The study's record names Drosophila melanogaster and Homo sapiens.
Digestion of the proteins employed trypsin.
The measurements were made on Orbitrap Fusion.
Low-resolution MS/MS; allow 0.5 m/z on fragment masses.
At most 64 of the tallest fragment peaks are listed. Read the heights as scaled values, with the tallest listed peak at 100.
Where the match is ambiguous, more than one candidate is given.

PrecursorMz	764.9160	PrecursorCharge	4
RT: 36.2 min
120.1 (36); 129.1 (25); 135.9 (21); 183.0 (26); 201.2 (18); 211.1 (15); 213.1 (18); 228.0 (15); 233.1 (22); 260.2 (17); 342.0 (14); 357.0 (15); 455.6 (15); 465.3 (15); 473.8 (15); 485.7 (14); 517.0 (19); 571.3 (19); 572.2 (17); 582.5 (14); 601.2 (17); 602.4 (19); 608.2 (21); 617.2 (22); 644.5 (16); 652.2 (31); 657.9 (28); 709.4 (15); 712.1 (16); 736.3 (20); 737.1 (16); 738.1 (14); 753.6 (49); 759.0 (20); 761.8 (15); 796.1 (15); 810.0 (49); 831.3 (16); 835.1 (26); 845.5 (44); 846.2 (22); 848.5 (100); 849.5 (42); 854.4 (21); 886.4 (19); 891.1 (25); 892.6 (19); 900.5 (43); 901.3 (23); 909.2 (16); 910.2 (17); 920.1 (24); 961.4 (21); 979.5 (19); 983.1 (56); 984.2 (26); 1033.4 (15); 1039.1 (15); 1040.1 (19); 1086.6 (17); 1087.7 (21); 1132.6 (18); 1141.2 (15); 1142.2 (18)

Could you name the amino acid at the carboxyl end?
Lysine [K].

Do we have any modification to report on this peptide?
No, nothing to report.

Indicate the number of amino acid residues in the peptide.
28 residues.

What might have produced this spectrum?
DKLPFPAPIIFQAISANFPDKGTAQELK
Probability correct: 0.99
Alternative assignments: -

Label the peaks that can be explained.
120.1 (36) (Imm-F); 129.1 (25) (y1-H2O); 135.9 (21) (none); 183.0 (26) (none); 201.2 (18) (none); 211.1 (15) (none); 213.1 (18) (none); 228.0 (15) (none); 233.1 (22) (none); 260.2 (17) (y2); 342.0 (14) (none); 357.0 (15) (none); 455.6 (15) (none); 465.3 (15) (none); 473.8 (15) (none); 485.7 (14) (none); 517.0 (19) (none); 571.3 (19) (y5-NH3); 572.2 (17) (none); 582.5 (14) (none); 601.2 (17) (none); 602.4 (19) (none); 608.2 (21) (none); 617.2 (22) (none); 644.5 (16) (none); 652.2 (31) (none); 657.9 (28) (none); 709.4 (15) (none); 712.1 (16) (none); 736.3 (20) (none); 737.1 (16) (none); 738.1 (14) (none); 753.6 (49) (y14++); 759.0 (20) (none); 761.8 (15) (none); 796.1 (15) (none); 810.0 (49) (y15++); 831.3 (16) (none); 835.1 (26) (none); 845.5 (44) (y16++); 846.2 (22) (none); 848.5 (100) (b8-H2O); 849.5 (42) (b8-H2O 13C); 854.4 (21) (none); 886.4 (19) (none); 891.1 (25) (none); 892.6 (19) (none); 900.5 (43) (none); 901.3 (23) (none); 909.2 (16) (none); 910.2 (17) (none); 920.1 (24) (none); 961.4 (21) (none); 979.5 (19) (b9); 983.1 (56) (y18++); 984.2 (26) (none); 1033.4 (15) (none); 1039.1 (15) (none); 1040.1 (19) (none); 1086.6 (17) (y10); 1087.7 (21) (none); 1132.6 (18) (none); 1141.2 (15) (none); 1142.2 (18) (none)

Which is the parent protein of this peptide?
Histone-lysine N-methyltransferase E(z) (E(z), P42124, Drosophila melanogaster), residues 256 to 283.

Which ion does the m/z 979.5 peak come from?
m/z 979.5 is identified as b9, representing the first 9 residues (DKLPFPAPI), charge 1+.